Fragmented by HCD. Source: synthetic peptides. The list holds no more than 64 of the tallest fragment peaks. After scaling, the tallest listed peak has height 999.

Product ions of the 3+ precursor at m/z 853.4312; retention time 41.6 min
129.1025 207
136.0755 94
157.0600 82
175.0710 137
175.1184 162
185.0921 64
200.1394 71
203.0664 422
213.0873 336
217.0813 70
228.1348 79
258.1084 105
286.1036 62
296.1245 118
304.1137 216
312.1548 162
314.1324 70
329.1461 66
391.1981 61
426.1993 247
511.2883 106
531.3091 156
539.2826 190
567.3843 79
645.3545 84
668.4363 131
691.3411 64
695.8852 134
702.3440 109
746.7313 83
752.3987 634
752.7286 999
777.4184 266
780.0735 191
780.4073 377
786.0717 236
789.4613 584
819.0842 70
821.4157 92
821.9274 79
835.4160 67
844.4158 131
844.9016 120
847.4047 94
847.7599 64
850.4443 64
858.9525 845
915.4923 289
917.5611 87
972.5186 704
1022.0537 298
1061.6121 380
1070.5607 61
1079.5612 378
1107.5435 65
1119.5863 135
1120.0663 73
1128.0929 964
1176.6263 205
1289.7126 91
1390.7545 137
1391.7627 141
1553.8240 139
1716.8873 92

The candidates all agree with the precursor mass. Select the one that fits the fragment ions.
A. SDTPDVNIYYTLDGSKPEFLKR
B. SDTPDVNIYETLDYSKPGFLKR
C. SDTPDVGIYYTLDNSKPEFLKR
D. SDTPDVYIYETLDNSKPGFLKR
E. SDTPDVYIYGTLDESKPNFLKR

SDTPDVNIYYTLDGSKPEFLKR, option A. Totals of matched b and y ions: 21 for A, 12 for B, 9 for C, 7 for D and 7 for E.

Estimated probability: 0.99
Ion assignments: 136.0755 [imm. Y] | 175.0710 [a2] | 175.1184 [y1] | 185.0921 [internal PD-CO] | 200.1394 [y3-NH3^2+] | 203.0664 [b2] | 213.0873 [internal PD] | 217.0813 [internal DT] | 228.1348 [internal NI] | 286.1036 [b3-H2O] | 296.1245 [internal DTP-H2O] | 304.1137 [b3] | 312.1548 [internal PDV] | 314.1324 [internal DTP] | 329.1461 [internal DVN] | 391.1981 [internal NIY] | 426.1993 [internal PDVN] | 531.3091 [y9^2+] | 539.2826 [internal PDVNI] | 645.3545 [y11^2+] | 695.8852 [y12^2+] | 702.3440 [internal PDVNIY] | 752.3987 [y19^3+] | 752.7286 [y19^3+ M+1] | 777.4184 [y13^2+] | 786.0717 [y20^3+] | 789.4613 [y6] | 847.7599 [prec-NH3^3+] | 850.4443 [y14-NH3^2+] | 858.9525 [y14^2+] | 915.4923 [y15^2+] | 917.5611 [y7] | 972.5186 [y16^2+] | 1022.0537 [y17^2+] | 1061.6121 [y9] | 1070.5607 [y18-H2O^2+] | 1079.5612 [y18^2+] | 1119.5863 [y19-NH3^2+] | 1128.0929 [y19^2+] | 1176.6263 [y10] | 1289.7126 [y11] | 1390.7545 [y12] | 1391.7627 [y12 M+1] | 1553.8240 [y13] | 1716.8873 [y14]